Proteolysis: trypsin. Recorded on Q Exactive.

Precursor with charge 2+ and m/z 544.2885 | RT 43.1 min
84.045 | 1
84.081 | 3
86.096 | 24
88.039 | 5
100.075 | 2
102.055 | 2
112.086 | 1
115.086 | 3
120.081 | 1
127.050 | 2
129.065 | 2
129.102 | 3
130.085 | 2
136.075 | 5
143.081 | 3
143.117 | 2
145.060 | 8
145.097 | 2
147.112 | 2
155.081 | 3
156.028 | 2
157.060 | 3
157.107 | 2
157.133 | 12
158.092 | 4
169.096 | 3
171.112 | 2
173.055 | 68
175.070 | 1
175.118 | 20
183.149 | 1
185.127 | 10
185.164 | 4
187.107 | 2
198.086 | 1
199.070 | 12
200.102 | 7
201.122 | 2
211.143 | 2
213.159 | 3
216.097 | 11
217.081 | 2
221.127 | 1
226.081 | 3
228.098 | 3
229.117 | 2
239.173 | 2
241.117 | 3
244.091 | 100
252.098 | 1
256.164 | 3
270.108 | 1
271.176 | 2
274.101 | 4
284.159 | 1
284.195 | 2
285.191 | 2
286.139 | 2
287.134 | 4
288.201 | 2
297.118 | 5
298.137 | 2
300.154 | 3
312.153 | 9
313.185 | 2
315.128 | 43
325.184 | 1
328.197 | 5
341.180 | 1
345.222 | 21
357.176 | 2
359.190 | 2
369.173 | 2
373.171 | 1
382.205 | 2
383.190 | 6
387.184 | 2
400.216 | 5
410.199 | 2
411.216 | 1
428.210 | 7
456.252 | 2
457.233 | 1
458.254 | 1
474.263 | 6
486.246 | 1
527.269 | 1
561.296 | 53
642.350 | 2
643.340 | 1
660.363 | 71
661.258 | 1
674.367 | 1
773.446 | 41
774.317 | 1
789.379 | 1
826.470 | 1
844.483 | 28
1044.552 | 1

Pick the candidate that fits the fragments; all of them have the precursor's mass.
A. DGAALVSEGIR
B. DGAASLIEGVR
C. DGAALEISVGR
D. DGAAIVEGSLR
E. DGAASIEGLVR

The peptide is DGAALVSEGIR (A). Looking at matched b and y ions, we get 12 for A, 6 for B, 8 for C, 10 for D and 6 for E.

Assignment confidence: 0.99
Peak assignments: 244.09 [b3+], 660.36 [y6+], 173.06 [b2+], 561.30 [y5+], 315.13 [b4+], 773.45 [y7+], 844.48 [y8+], 86.10 [immonium L/I], 345.22 [y3+], 175.12 [y1+], 199.07 [SE-H2O internal], 157.13 [AL-CO internal], 216.10 [a3+], 185.13 [AL internal], 145.06 [a2+], 428.21 [b5+], 200.10 [GAA internal], 474.26 [y4+], 328.20 [y3-NH3+], 400.22 [a5+], 297.12 [b4-H2O+], 88.04 [a1+], 158.09 [y1-NH3+], 185.16 [LV-CO internal], 274.10 [SEG internal], 287.13 [a4+], 300.15 [EGI internal], 115.09 [AA-CO internal], 143.08 [AA internal], 226.08 [b3-H2O+], 169.10 [VS-H2O internal], 256.16 [AAL internal], 213.16 [LV internal], 410.20 [b5-H2O+], 288.20 [y2+], 387.18 [SEGI internal], 642.35 [y6-H2O+], 313.19 [GAAL internal], 143.12 [GI-CO internal], 171.11 [GI internal], 129.07 [GA internal], 284.20 [ALV internal], 102.06 [immonium E], 217.08 [SE internal], 187.11 [VS internal], 271.18 [y2-NH3+], 456.25 [y4-H2O+], 157.11 [y1-H2O+], 457.23 [y4-NH3+], 84.05 [immonium E-H2O], 643.34 [y6-NH3+], 112.09 [immonium R-NH3], 373.17 [VSEG internal], 826.47 [y8-H2O+]